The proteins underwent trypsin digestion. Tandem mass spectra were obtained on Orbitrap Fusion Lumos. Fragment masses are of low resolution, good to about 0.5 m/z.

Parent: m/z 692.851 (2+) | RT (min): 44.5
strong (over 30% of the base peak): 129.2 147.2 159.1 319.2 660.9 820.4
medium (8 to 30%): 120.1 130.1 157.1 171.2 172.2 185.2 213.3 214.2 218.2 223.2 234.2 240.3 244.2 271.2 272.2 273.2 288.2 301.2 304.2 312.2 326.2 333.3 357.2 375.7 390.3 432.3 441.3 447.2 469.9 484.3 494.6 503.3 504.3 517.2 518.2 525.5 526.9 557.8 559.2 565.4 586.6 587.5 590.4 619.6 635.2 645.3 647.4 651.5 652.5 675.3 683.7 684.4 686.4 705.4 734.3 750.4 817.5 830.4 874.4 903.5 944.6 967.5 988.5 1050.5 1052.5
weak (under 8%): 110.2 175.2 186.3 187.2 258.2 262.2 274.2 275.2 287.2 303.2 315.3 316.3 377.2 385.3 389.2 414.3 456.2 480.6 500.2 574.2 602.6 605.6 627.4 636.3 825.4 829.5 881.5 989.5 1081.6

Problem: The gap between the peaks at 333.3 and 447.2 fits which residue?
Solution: Measured gap 113.9 versus residue mass 114.0: a match to asparagine (N).

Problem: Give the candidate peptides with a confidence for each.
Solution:
1) M[Oxidation]RHPLVMGNWK (95%)

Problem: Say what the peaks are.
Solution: 159.1 [W immonium], 129.2 [y1-H2O], 147.2 [y1], 333.3 [y2], 504.3 [y4], 635.2 [y5], 750.4 [b6], 944.6 [y8], 120.1 [a1], 1052.5 [b9], 441.3 [b3], 651.5 [b5], 830.4 [y7-NH3], 734.3 [y6], 619.6 [y10²⁺], 447.2 [y3], 304.2 [b2], 1081.6 [y9], 636.3 [y5 13C], 287.2 [b2-NH3], 829.5 [y7-H2O], 315.3 [y2-H2O], 881.5 [b7], 110.2 [H immonium]

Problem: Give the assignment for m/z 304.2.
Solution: The ion observed at m/z 304.2 is b2. It represents the first 2 residues (MR), charge 1+.